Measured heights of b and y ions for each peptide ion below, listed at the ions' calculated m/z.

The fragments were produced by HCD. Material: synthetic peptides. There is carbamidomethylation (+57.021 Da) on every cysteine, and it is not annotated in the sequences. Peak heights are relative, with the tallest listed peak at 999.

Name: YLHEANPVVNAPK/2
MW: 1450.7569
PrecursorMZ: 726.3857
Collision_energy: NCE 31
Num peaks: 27
147.113 50 y1
244.166 390 y2
277.155 20 b2
315.203 90 y3
413.198 50 b7++
414.214 350 b3
429.246 150 y4
462.732 30 b8++
512.267 30 b9++
528.314 90 y5
543.256 150 b4
569.288 10 b10++
588.312 999 y11++
604.807 20 b11++
614.293 110 b5
644.854 80 y12++
724.435 250 y7
728.336 170 b6
825.389 20 b7
838.478 150 y8
909.515 320 y9
924.457 50 b8
1023.526 40 b9
1038.558 310 y10
1137.569 40 b10
1175.617 100 y11
1208.606 80 b11

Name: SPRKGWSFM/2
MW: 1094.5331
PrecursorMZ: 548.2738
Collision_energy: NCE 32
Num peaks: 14
150.058 999 y1
297.127 919 y2
341.193 150 b3
356.698 180 b6++
400.214 340 b7++
456.231 160 y7++
469.288 170 b4
473.748 949 b8++
504.758 150 y8++
526.310 180 b5
712.389 919 b6
799.421 939 b7
911.456 90 y7
946.489 420 b8

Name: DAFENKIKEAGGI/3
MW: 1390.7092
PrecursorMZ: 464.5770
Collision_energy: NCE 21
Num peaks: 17
132.102 100 y1
187.071 180 b2
189.123 50 y2
334.140 50 b3
463.182 20 b4
465.274 60 y9++
529.796 130 y10++
538.275 60 b9++
573.793 20 b10++
574.320 30 y6
602.304 40 b11++
603.330 999 y11++
630.815 230 b12++
638.848 40 y12++
687.404 20 y7
705.320 10 b6
818.404 20 b7

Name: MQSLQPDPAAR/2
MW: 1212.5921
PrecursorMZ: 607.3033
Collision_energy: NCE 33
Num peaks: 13
175.119 60 y1
246.156 10 y2
260.106 380 b2
347.138 200 b3
414.246 999 y4
460.222 40 b4
529.273 20 y5
588.281 20 b5
626.326 629 y6
754.384 180 y7
867.468 100 y8
954.500 380 y9
1082.559 10 y10

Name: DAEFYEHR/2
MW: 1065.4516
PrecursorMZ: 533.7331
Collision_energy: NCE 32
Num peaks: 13
175.119 280 y1
187.071 719 b2
302.646 70 y4++
312.178 500 y2
316.114 470 b3
376.180 180 y5++
440.701 90 y6++
441.220 370 y3
463.182 60 b4
476.220 90 y7++
604.284 919 y4
751.352 999 y5
880.395 490 y6

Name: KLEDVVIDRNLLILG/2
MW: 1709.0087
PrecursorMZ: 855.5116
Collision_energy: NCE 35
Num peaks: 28
189.123 206 y2
242.186 196 b2
302.207 33 y3
371.229 217 b3
486.256 293 b4
534.806 43 b9++
585.324 206 b5
591.828 337 b10++
648.370 825 b11++
670.401 11 y12++
684.393 130 b6
704.912 999 b12++
761.454 402 b13++
797.477 65 b7
798.520 282 y7
817.996 65 b14++
912.504 33 b8
913.547 163 y8
1026.631 337 y9
1068.605 22 b9
1125.699 467 y10
1182.648 54 b10
1224.767 239 y11
1295.732 87 b11
1339.794 141 y12
1408.816 109 b12
1468.837 119 y13
1521.900 11 b13

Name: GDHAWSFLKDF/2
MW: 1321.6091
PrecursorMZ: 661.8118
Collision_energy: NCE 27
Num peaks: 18
166.086 999 y1
281.113 100 y2
310.115 260 b3
381.152 240 b4
409.208 310 y3
522.292 70 y4
567.231 120 b5
575.788 250 y9++
579.272 639 b10++
633.301 70 y10++
654.263 90 b6
669.361 60 y5
756.393 130 y6
801.331 240 b7
914.416 529 b8
942.472 230 y7
1013.509 150 y8
1042.510 70 b9

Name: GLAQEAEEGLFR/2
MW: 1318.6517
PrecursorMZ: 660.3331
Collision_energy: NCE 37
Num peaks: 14
171.113 819 b2
175.119 330 y1
242.150 220 b3
322.187 200 y2
370.208 20 b4
435.271 60 y3
492.293 679 y4
499.251 30 b5
621.336 519 y5
750.378 430 y6
821.415 999 y7
950.458 909 y8
1078.516 230 y9
1149.553 230 y10

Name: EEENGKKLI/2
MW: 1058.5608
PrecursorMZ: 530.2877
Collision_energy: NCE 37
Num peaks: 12
132.102 999 y1
245.186 538 y2
259.092 960 b2
373.281 596 y3
464.740 327 b8++
465.766 173 y8++
501.376 230 y4
558.397 307 y5
672.440 307 y6
801.483 365 y7
815.389 250 b7
928.473 403 b8

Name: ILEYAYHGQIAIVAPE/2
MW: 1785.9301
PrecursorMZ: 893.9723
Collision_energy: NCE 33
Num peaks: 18
148.060 20 y1
227.175 40 b2
245.113 999 y2
316.150 140 y3
356.218 20 b3
538.264 60 b9++
590.318 20 b5
594.806 50 b10++
630.325 40 b11++
753.382 10 b6
890.441 50 b7
947.462 30 b8
1075.521 120 b9
1188.605 80 b10
1259.642 210 b11
1372.726 120 b12
1471.794 60 b13
1542.832 50 b14

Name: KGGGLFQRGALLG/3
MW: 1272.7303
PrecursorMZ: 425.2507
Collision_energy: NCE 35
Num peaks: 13
186.124 30 b2
189.123 200 y2
300.167 10 b4
413.251 60 b5
422.743 40 b8++
451.254 90 b9++
486.772 999 b10++
543.314 949 b11++
586.367 70 y6
599.856 40 b12++
901.500 20 b9
972.537 70 b10
1085.621 10 b11

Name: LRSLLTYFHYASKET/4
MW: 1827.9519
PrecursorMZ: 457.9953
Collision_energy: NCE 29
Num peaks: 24
120.066 100 y1
235.658 20 b4++
249.108 30 y2
270.192 60 b2
292.200 20 b5++
342.724 50 b6++
349.671 50 y6++
357.224 220 b3
377.203 40 y3
382.514 20 y9+++
418.201 190 y7++
464.235 80 y4
470.309 999 b4
491.735 250 y8++
535.272 100 y5
570.638 30 b14+++
573.267 240 y9++
583.393 260 b5
623.791 300 y10++
680.333 40 y11++
684.440 30 b6
698.336 130 y6
835.394 70 y7
982.463 30 y8

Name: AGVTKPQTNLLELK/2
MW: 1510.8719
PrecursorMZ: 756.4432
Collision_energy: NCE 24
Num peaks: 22
147.113 90 y1
228.134 80 b3
260.197 160 y2
329.182 290 b4
389.239 40 y3
457.277 110 b5
502.324 20 y4
505.785 40 b10++
528.308 30 y9++
592.356 90 y10++
626.848 100 b12++
642.880 150 y11++
682.388 30 b7
683.390 20 b13++
692.414 40 y12++
830.498 30 y7
1055.609 999 y9
1123.647 40 b11
1183.704 50 y10
1252.690 120 b12
1284.752 40 y11
1365.774 40 b13